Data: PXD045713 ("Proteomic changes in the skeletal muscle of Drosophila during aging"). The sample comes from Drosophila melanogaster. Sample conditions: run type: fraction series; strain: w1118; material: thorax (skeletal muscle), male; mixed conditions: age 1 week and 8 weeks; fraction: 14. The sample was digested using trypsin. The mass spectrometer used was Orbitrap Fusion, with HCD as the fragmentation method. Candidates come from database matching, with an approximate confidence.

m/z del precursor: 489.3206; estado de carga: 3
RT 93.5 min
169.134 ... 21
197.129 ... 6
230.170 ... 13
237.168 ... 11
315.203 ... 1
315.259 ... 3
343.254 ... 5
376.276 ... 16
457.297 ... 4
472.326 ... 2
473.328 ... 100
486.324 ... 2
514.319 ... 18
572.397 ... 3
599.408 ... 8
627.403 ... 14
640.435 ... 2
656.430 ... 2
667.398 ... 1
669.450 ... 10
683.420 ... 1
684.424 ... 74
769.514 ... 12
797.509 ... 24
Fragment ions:
376.28 y1
473.33 y2
237.17 y2++
572.40 y3
669.45 y4
343.25 b1
457.30 b2
514.32 b3
627.40 b4
684.42 b5
797.51 b6
667.40 b5-NH3
315.26 a1
486.32 a3
599.41 a4
656.43 a5
769.51 a6
169.13 int. PV-CO
197.13 int. PV
230.17 intact tag
Best hit: [TMT6plex]-INGLGLPVPK[TMT6plex] (prob. 0.99)
Mods: a TMT 6/10/11-plex tag on the N-terminus and a TMT 6/10/11-plex tag on K10; Chemical formula: C63[13C]8H122N14[15N]2O16; Error: -2.3 ppm; Backbone bonds with an ion: 9 of 9; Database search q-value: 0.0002